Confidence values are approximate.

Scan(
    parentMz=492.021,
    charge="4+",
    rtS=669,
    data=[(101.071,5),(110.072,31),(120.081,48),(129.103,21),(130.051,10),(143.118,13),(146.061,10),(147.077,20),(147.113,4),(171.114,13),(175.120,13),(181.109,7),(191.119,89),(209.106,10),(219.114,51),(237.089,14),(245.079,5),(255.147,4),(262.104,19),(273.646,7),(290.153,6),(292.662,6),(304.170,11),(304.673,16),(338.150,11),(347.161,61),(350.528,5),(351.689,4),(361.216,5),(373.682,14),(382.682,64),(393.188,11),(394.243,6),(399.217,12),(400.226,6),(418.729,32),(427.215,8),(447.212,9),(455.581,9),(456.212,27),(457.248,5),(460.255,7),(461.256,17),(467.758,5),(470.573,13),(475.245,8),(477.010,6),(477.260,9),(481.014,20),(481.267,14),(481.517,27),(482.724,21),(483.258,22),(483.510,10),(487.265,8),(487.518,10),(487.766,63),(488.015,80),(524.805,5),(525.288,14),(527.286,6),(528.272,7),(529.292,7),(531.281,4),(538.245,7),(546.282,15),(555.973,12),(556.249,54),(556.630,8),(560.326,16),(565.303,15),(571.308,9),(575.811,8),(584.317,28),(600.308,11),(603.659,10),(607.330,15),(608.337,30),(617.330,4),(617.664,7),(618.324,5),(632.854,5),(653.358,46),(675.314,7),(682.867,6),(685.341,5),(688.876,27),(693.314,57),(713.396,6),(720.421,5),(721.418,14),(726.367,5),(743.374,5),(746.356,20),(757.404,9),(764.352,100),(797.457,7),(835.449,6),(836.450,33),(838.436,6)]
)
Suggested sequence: PRYRELTHTARPSGAPR (very strong, 99%)
Modified residues: none; Molecular formula: C84H137N31O24; Source protein: Carbon monoxide dehydrogenase (DEACI_1305, A0A8S0WZ83); Protein positions: 2-18; Protein's organism: Acididesulfobacillus acetoxydans; Order not shown by the fragments: Y3-E5, T9-R11, S13-A15
Explained peaks:
110.07  immonium H
175.12  y1
255.15  y2-NH3
292.66  y6^2
350.53  y10^3
351.69  b5^2
399.22  b3-H2O
461.26  b11^3
467.76  y16^4
487.27  y5
487.52  precursor-H2O^4
487.77  precursor-NH3^4
488.02  precursor-NH3^4+i
525.29  y10^2
527.29  b8^2
565.30  b15^3
571.31  y15^3
575.81  y11^2
584.32  y6
682.87  b11-NH3^2
685.34  b5-NH3

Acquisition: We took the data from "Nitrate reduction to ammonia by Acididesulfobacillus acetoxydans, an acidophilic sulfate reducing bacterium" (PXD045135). Taxonomy: Acididesulfobacillus acetoxydans. Sample details: strain: DSM 29876; material: cells; medium: anoxic basal medium with glycerol and yeast extract; time: mid-exponential phase; treatment: sulfate as electron acceptor (20 mM sulfate). Cleaved with trypsin. Fragmentation was carried out by HCD, with Orbitrap Exploris 480 as the instrument.